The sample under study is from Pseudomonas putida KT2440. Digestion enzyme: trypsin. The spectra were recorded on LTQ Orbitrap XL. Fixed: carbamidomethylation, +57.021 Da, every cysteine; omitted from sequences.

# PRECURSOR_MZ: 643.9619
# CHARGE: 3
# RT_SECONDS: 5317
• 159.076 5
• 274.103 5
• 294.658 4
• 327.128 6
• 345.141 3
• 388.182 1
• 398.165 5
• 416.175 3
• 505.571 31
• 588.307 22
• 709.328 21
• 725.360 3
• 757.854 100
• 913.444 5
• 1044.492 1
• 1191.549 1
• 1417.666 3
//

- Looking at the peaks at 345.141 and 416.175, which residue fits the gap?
  It works out to 71.034, which fits alanine (A) (residue mass 71.037).

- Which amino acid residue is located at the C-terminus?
  Arginine, written R.

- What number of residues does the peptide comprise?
  The peptide has 19 residues.

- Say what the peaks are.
  588.307 is y6; 294.658 is y6++; 725.360 is y7 +H; 913.444 is y9 +ST; 1044.492 is y10 +M; 1191.549 is y11 +F; 1417.666 is y13 +PE; 709.328 is y13++; 757.854 is y14++ +P; 159.076 is b2 +AS; 345.141 is b4 +EG; 416.175 is b5 +A; 327.128 is b4-H2O; 398.165 is b5-H2O; 388.182 is a5; 274.103 is SEG internal

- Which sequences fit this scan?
  1) ASEGAPPEFMSTHPASASR (confidence 0.99)

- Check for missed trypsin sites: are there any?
  It has none.